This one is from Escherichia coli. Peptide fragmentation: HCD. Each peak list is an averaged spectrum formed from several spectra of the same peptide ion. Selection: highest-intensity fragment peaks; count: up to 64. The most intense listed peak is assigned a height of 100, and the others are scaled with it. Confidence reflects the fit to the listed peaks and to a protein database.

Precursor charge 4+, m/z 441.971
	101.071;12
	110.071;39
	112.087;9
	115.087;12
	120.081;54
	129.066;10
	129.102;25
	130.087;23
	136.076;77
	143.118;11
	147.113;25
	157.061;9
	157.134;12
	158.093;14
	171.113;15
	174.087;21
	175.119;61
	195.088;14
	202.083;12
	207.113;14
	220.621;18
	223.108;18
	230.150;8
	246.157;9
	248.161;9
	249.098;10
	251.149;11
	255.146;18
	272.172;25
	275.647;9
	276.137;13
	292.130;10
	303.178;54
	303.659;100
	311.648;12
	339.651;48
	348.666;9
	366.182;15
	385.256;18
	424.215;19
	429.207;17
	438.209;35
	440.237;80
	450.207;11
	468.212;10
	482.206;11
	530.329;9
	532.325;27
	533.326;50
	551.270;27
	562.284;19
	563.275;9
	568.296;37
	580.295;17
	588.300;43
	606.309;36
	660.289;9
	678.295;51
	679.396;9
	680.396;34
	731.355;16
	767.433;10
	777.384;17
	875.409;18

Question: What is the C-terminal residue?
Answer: R = arginine.

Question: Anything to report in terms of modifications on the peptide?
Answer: Yep: a sodium ion in place of a proton on D7.

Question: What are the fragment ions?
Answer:
101.071: Q immonium
110.071: H immonium
112.087: R-NH3 immonium
129.066: internal GA
136.076: Y immonium
143.118: a2
158.093: y1-NH3
171.113: b2
175.119: y1
195.088: internal HG
220.621: y4^2
246.157: y2
276.137: y5-NH3^2
292.130: internal YQ
303.178: y3
366.182: y6^2
429.207: y8-H2O^2
438.209: y8^2
440.237: y4
551.270: y5-NH3
568.296: y5
660.289: b7-H2O
731.355: y6
777.384: b8
875.409: y8

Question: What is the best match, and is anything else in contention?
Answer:
  VAALEGDVLGSYQHGAR and a sodium ion in place of a proton (+21.982 Da), position not fixed by the fragments, almost certain, 99%

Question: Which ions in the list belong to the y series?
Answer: y1, y2, y3, y4, y5, y6 and y8.

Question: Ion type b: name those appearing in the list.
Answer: b2 and b8.

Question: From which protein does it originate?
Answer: Elongation factor Ts (tsf, P0A6P1), residues 135 to 151.